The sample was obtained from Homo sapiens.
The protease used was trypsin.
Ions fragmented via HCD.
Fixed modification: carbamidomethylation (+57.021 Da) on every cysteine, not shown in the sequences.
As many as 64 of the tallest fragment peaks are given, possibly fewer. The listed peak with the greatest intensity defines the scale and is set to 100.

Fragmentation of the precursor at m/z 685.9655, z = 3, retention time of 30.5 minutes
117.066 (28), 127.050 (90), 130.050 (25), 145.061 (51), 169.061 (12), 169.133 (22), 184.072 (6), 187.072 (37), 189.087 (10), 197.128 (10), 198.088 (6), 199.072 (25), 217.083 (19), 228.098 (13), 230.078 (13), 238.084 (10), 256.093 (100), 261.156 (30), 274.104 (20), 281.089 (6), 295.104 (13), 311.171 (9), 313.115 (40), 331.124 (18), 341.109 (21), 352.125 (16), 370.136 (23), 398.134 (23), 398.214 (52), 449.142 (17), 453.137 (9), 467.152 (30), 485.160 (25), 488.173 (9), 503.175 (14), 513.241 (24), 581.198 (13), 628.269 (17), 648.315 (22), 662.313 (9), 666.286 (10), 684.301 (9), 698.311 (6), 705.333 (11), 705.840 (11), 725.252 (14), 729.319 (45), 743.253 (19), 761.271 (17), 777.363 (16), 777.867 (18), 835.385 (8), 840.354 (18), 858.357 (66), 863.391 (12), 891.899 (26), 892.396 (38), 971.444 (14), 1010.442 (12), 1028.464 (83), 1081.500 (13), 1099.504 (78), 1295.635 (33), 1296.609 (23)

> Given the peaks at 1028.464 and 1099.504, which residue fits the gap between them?
Difference 71.040, in line with alanine (A) (residue mass 71.037).

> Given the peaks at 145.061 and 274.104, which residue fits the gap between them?
The observed gap, 129.043, agrees with the residue mass of glutamate (E), 129.043.

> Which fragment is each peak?
y3 261.156, y4 398.214, y5 513.241, y6 628.269, y7 729.319, y8 858.357, y9 971.444, y10 1028.464, y11 1099.504, y13 1295.635, y13 2+ 648.315, y14 2+ 705.333, y16 2+ 777.363, y18 2+ 863.391, y19 2+ 891.899, b2 145.061, b3 274.104, b4 331.124, b6 503.175, b9 761.271, y8-H2O 840.354, y10-H2O 1010.442, y11-H2O 1081.500, b2-H2O 127.050, b3-H2O 256.093, b4-H2O 313.115, b5-H2O 370.136, b6-H2O 485.160, b9-H2O 743.253, a2 117.066, internal-EG-H2O 169.061, internal-PV-CO 169.133, internal-EG 187.072, internal-SE-CO 189.087, internal-PV 197.128, internal-SE-H2O 199.072, internal-SE 217.083, internal-GGN(deam) 230.078, internal-NPV 311.171, y14 2+ M+1 705.840, y16 2+ M+1 777.867, y19 2+ M+1 892.396

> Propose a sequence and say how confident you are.
GSEGGN(deam)GSNPVAGLETDDHGGK
Conf.: high

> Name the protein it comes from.
Membrane protein FAM174A (FAM174A, Q8TBP5), residues 78 to 99.

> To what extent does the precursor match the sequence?
Error in ppm: -1.5 (calculated m/z 685.9665).

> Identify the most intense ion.
m/z 256.093 is b3-H2O: the first 3 residues (GSE), charge 1+ after loss of water.

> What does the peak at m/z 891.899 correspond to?
For m/z 891.899, the assignment is y19 2+: the last 19 residues (GGNGSNPVAGLETDDHGGK), charge 2+.